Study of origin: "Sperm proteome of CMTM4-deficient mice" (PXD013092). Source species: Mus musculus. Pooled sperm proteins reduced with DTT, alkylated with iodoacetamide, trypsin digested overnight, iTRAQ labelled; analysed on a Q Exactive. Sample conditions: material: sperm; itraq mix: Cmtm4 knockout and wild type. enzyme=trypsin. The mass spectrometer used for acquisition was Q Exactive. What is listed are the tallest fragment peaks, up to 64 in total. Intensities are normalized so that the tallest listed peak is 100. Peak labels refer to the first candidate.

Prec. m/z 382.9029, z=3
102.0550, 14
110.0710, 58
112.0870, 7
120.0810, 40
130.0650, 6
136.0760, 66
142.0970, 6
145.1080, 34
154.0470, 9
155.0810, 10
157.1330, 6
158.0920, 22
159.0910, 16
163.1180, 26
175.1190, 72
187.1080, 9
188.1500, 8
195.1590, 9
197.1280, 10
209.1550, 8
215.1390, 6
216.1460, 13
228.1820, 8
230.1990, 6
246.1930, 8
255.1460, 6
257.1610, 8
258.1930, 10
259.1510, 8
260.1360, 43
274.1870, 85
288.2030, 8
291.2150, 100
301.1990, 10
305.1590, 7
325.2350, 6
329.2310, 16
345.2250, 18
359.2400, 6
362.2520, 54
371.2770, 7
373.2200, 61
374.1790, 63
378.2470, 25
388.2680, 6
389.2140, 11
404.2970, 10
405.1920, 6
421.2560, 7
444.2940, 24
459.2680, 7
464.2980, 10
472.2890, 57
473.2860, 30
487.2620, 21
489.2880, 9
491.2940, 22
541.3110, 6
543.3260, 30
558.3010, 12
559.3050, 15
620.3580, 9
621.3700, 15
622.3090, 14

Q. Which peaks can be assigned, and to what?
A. 102.0550 is immonium E, 145.1080 is cleaved tag, 260.1360 is b1, 274.1870 is y1-NH3, 291.2150 is y1, 345.2250 is a2, 362.2520 is y2, 373.2200 is b2, 472.2890 is b3, 473.2860 is y3-H2O, 491.2940 is y3, 543.3260 is b4

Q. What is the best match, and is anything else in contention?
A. [iTRAQ4plex]-DLVAIEAK[iTRAQ4plex] (confidence 0.99)